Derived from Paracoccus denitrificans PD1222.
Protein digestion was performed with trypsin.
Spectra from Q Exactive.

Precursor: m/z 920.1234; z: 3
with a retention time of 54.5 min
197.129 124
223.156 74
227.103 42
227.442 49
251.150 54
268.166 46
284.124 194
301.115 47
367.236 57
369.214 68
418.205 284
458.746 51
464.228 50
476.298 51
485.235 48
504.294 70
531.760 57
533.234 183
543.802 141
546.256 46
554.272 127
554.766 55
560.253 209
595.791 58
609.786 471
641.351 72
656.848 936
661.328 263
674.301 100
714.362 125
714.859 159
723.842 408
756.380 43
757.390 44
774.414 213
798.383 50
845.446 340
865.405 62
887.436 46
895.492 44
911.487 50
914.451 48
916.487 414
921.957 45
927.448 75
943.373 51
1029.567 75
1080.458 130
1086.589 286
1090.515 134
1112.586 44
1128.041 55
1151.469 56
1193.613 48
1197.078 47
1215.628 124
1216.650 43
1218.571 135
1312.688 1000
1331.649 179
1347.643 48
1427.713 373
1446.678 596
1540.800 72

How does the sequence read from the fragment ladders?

The precursor m/z of 920.1234 at charge 3+ translates to a neutral mass of 2757.348 Da.

y ions, from the C-terminus, starting at water plus a proton (19.018):
y 418.205: +399.187 = a gap that this step does not resolve
y 533.234: +115.029 = D
y 661.328: +128.094 = K
y 774.414: +113.086 = L/I
y 845.446: +71.032 = A
y 916.487: +71.041 = A
y 1029.567: +113.080 = L/I
y 1086.589: +57.022 = G
y 1215.628: +129.039 = E
y 1312.688: +97.060 = P
y 1427.713: +115.025 = D
y 1540.800: +113.087 = L/I
Going from the last y ion to the whole peptide (MH+): 1217.56 = a gap that this step does not resolve

The b series is read from the N-terminus and starts from a proton (1.007):
b2 197.129: +196.122 = possibly P + V
b4 367.236: +170.107 = possibly A + V, or G + L/I
b5 504.294: +137.058 = H
b6 641.351: +137.057 = H
b7 756.380: +115.029 = D
b9 927.448: +171.068 = possibly G + N
b10 1090.515: +163.067 = Y
b11 1218.571: +128.056 = Q
b12 1331.649: +113.078 = L/I
b13 1446.678: +115.029 = D

Reading, N- to C-terminus: {196.122}{170.107}HHD{171.068}YQLDPEGLAALKD{399.187} (unresolved stretches are given as masses). L is written for L/I.

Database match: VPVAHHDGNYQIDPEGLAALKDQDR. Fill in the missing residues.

VP accounts for the 196.122 gap (calc. 196.121).
VA accounts for the 170.107 gap (calc. 170.106).
GN accounts for the 171.068 gap (calc. 171.064).
QDR accounts for the 399.187 gap (calc. 399.187).
Calculated mass 2757.347 Da; observed 2757.348 Da.

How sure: 99%
Annotation: 418.205: y3; 533.234: y4; 661.328: y5; 774.414: y6; 845.446: y7; 916.487: y8; 458.746: y8^2; 1029.567: y9; 1086.589: y10; 543.802: y10^2; 1215.628: y11; 1312.688: y12; 656.848: y12^2; 1427.713: y13; 714.362: y13^2; 1540.800: y14; 1128.041: y20^2; 197.129: b2; 367.236: b4; 504.294: b5; 641.351: b6; 756.380: b7; 927.448: b9; 464.228: b9^2; 1090.515: b10; 1218.571: b11; 609.786: b11^2; 1331.649: b12; 1446.678: b13; 723.842: b13^2; 865.405: b16^2; 921.957: b17^2; 757.390: y6-NH3; 476.298: a5; 914.451: p-NH3^3; 227.103: internal-PE; 268.166: internal-PVA; 284.124: internal-PEG; 714.859: y13^2 iso1